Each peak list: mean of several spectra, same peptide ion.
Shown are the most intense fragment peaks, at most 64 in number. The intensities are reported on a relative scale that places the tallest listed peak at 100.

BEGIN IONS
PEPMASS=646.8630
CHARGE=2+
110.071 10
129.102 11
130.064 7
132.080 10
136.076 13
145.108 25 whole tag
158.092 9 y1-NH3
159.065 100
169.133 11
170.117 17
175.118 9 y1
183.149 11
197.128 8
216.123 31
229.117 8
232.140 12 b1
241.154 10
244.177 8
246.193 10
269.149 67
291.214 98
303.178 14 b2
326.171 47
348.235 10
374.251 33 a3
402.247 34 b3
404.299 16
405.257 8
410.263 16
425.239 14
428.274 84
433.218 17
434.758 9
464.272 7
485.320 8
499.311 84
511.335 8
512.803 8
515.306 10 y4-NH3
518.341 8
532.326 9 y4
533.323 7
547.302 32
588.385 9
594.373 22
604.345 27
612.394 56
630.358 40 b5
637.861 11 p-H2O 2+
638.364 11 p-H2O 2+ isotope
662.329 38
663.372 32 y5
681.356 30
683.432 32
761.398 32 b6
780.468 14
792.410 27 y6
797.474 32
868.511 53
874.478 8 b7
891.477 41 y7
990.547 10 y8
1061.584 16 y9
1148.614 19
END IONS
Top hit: (+144.10)-SAVVEMLIMR (almost certain)
PTMs: an iTRAQ 4-plex tag on the N-terminus
Monoisotopic mass: 1291.7114 Da
Explained intensity: 25%
Backbone bonds with an ion: 8 of 9
Order not shown by the fragments: I8-M9

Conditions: Organism of origin: Plasmodium falciparum. Fragmentation type: HCD.